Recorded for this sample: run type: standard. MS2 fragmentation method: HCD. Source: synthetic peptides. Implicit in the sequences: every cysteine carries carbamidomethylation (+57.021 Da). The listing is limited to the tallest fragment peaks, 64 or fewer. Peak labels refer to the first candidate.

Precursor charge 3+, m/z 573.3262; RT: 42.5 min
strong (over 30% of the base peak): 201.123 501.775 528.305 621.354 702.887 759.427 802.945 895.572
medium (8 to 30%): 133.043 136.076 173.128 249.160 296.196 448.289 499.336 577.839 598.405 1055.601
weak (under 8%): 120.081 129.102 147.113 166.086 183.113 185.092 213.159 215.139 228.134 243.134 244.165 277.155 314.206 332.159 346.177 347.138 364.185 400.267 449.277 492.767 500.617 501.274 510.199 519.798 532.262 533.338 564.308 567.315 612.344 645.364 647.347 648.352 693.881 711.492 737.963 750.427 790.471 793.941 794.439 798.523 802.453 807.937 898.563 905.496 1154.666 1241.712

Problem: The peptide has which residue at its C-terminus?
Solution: Lysine (K).

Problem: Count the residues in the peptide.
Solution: It contains 15 residues.

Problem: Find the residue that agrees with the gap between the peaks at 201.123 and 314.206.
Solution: Measured gap 113.083 versus residue mass 113.084: a match to leucine or isoleucine (L/I).

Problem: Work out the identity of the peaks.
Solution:
147.113,y1 +K
244.165,y2 +P
400.267,y3 +R
499.336,y4 +V
598.405,y5 +V
711.492,y6 +L
798.523,y7 +S
895.572,y8 +P
448.289,y8++
1055.601,y9 +C
528.305,y9++
1154.666,y10 +V
577.839,y10++
1241.712,y11 +S
621.354,y11++
702.887,y12++ +Y
759.427,y13++ +L
802.945,y14++ +S
201.123,b2 +LS
314.206,b3 +L
564.308,b5 +YS
129.102,y1-H2O
519.798,y9-NH3++
612.344,y11-H2O++
693.881,y12-H2O++
750.427,y13-H2O++
793.941,y14-H2O++
794.439,y14-NH3++
183.113,b2-H2O
296.196,b3-H2O
645.364,b6-H2O
173.128,a2
185.092,int PS
213.159,int LV
249.160,int LY-CO
277.155,int LY
346.177,int SLY-H2O
347.138,int SVC
364.185,int SLY
510.199,int YSVC
133.043,imm. C(cam)
136.076,imm. Y

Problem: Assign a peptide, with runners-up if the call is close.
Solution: LSLYSVCPSLVVRPK
Conf.: confident

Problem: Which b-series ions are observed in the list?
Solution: b2, b3 and b5.

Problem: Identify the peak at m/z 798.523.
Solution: The peak at m/z 798.523 is assigned to y7, which represents the last 7 residues (SLVVRPK), charge 1+.